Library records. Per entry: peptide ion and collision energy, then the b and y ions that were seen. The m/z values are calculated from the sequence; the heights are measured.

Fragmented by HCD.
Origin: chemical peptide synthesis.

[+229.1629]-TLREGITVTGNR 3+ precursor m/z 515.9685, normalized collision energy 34
175.119	77 = y1
289.162	4 = y2
300.705	36 = b3(2+)
324.177	7 = y6(2+)
331.218	12 = b1
346.183	27 = y3
365.226	18 = b4(2+)
393.737	16 = b5(2+)
444.302	12 = b2
447.231	91 = y4
450.279	18 = b6(2+)
500.803	59 = b7(2+)
546.299	55 = y5
550.337	54 = b8(2+)
600.861	50 = b9(2+)
608.344	16 = y11(2+)
629.372	61 = b10(2+)
647.347	100 = y6
686.393	84 = b11(2+)
760.431	7 = y7
817.453	20 = y8
946.495	11 = y9

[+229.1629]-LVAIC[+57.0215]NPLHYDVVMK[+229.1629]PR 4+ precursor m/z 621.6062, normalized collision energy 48
175.119	13 = y1
272.172	11 = y2
343.254	35 = b1
442.323	52 = b2
458.590	2 = y9(3+)
479.807	12 = y6(2+)
513.360	100 = b3
537.321	6 = y7(2+)
618.852	11 = y8(2+)
626.444	34 = b4
629.430	3 = y3
687.382	6 = y9(2+)
760.470	7 = y4
763.405	2 = b11(2+)
786.474	11 = b5
859.539	8 = y5
900.517	12 = b6
958.607	10 = y6
1073.634	9 = y7
1236.697	13 = y8

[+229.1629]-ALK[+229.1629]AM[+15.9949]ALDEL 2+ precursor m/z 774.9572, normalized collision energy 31
261.145	1 = y2
301.207	18 = b1
376.171	1 = y3
414.291	10 = b2
495.315	20 = b5(2+)
530.833	30 = b6(2+)
587.375	37 = b7(2+)
644.889	100 = b8(2+)
709.410	52 = b9(2+)
771.549	6 = b3
842.586	3 = b4
1135.623	1 = y8
1248.707	1 = y9

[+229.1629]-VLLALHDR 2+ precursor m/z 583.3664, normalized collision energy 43
175.119	100 = y1
290.146	10 = y2
329.239	46 = b1
427.205	9 = y3
438.797	2 = b6(2+)
442.323	49 = b2
496.311	4 = b7(2+)
540.289	6 = y4
555.407	53 = b3
611.326	11 = y5
626.444	73 = b4
724.410	10 = y6
739.528	24 = b5
837.494	19 = y7

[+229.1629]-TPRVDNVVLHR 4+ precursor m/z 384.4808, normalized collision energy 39
156.593	3 = y2(2+)
175.119	34 = y1
213.135	1 = y3(2+)
292.690	8 = b3(2+)
312.178	19 = y2
331.218	5 = b1
342.224	2 = b4(2+)
399.737	100 = b5(2+)
425.262	42 = y3
456.759	100 = b6(2+)
506.293	9 = b7(2+)
524.330	9 = y4
555.827	1 = b8(2+)
912.510	2 = b6

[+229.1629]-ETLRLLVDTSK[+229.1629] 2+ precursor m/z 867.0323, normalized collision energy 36
359.213	13 = b1
376.276	30 = y1
460.260	10 = b2
463.308	13 = y2
564.355	100 = y3
573.345	6 = b3
580.864	3 = y8(2+)
585.358	17 = b8(2+)
637.406	7 = y9(2+)
679.382	20 = y4
687.930	25 = y10(2+)
729.446	14 = b4
778.451	12 = y5
842.530	3 = b5
891.535	12 = y6
955.614	4 = b6
1004.619	15 = y7
1054.682	8 = b7
1169.709	97 = b8
1357.789	5 = b10
1374.852	3 = y10

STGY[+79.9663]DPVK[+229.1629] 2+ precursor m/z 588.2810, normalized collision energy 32
189.087	5 = b2
246.108	4 = b3
344.216	3 = y4(2+)
376.276	38 = y1
475.344	9 = y2
489.138	12 = b4
494.241	4 = y6(2+)
544.765	5 = y7(2+)
572.397	100 = y3
604.165	15 = b5
687.424	25 = y4
800.286	2 = b7
930.453	5 = y5
987.475	7 = y6